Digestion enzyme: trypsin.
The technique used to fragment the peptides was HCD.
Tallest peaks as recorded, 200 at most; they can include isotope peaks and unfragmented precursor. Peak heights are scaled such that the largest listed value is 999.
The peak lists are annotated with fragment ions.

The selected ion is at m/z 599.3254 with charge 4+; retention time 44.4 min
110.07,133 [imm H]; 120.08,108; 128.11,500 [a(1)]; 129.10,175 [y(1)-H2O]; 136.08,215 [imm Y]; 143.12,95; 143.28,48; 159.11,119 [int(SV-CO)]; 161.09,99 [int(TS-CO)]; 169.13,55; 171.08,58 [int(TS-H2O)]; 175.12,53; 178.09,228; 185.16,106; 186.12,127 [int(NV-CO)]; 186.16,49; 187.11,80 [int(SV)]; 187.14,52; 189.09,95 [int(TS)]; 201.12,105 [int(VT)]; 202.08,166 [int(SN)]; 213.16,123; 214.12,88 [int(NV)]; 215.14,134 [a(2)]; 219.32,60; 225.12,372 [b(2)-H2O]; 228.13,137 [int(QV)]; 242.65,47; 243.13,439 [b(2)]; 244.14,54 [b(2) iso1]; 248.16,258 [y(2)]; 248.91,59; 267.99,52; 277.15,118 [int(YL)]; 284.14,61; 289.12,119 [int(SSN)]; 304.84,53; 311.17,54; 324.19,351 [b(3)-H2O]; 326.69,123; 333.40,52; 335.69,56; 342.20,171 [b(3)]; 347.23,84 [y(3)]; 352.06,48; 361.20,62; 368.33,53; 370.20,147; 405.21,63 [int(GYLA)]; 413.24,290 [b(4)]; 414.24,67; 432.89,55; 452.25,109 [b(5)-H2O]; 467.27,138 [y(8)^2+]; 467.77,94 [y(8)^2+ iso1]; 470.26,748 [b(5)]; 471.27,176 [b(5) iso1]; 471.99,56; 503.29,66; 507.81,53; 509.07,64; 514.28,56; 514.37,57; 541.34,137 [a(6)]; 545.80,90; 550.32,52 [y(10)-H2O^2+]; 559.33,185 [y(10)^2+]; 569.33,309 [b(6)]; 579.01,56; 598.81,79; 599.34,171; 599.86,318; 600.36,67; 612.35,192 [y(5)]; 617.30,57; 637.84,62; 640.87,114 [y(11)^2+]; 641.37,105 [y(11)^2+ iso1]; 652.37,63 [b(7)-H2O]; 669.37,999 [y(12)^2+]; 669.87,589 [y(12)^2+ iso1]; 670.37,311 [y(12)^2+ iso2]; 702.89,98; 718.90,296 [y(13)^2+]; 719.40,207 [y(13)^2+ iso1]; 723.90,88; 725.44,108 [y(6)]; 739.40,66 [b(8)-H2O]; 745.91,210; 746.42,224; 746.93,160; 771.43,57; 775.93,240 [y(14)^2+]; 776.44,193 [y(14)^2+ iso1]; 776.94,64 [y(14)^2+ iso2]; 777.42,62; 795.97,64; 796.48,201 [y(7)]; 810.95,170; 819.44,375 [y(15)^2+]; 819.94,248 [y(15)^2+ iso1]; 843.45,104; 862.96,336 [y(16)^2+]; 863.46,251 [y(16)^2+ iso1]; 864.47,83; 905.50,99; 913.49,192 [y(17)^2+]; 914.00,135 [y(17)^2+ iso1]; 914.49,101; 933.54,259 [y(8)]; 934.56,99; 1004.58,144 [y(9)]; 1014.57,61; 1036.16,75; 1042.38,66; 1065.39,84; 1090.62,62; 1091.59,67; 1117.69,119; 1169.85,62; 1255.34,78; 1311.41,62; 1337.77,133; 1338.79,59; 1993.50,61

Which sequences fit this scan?
(ac)-ISVAGVTSSNVGYLAHAIHQVTK (almost certain)

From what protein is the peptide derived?
Aspartate aminotransferase, mitochondrial (GOT2, P00505), residues 408 to 430.

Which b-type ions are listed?
b2, b3, b4, b5 and b6.